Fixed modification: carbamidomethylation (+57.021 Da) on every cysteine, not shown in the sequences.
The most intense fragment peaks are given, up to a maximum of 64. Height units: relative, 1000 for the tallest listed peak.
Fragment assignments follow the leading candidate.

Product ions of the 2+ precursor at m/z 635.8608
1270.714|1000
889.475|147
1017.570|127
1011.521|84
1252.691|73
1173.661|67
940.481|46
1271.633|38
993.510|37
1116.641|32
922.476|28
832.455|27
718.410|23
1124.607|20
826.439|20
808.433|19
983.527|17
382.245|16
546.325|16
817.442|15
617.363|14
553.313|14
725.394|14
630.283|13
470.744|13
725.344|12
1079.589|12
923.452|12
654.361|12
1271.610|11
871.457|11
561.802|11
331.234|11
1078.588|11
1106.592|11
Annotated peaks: 331.234 is y3 +ALK | 546.325 is y5 +TN | 617.363 is y6 +A | 718.410 is y7 +T | 832.455 is y8 +N | 889.475 is y9 +G | 1017.570 is y10 +K | 1116.641 is y11 +V | 1173.661 is y12 +G | 382.245 is b4 | 553.313 is b6 +GN | 654.361 is b7 +T | 725.394 is b8 +A | 826.439 is b9 +T | 940.481 is b10 +N | 470.744 is b10^2 | 1011.521 is b11 +A | 1124.607 is b12 +L | 871.457 is y9-18 | 808.433 is b9-18 | 922.476 is b10-18 | 923.452 is b10-17 | 993.510 is b11-18 | 1106.592 is b12-18 | 983.527 is a11 | 1270.714 is p
Sequence: PGVKGNTATNALK
Match probability: 0.99
Modifications: none
Theoretical neutral mass: 1269.7041 Da
Protein's organism: Chryseobacterium nematophagum
Termini: one end was not made by the enzyme
Order not fixed by the main ion series: none

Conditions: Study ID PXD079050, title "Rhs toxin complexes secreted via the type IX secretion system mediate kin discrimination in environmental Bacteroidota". The sample under study is from Chryseobacterium nematophagum. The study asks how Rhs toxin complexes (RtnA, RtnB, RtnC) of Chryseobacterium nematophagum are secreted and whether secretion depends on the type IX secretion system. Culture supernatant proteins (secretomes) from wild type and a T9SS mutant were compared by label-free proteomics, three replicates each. Recorded for this sample: material: culture supernatant (secreted proteins); time: overnight culture; extract: TCA precipitation. Proteins were digested with trypsin. Acquisition was done on timsTOF HT.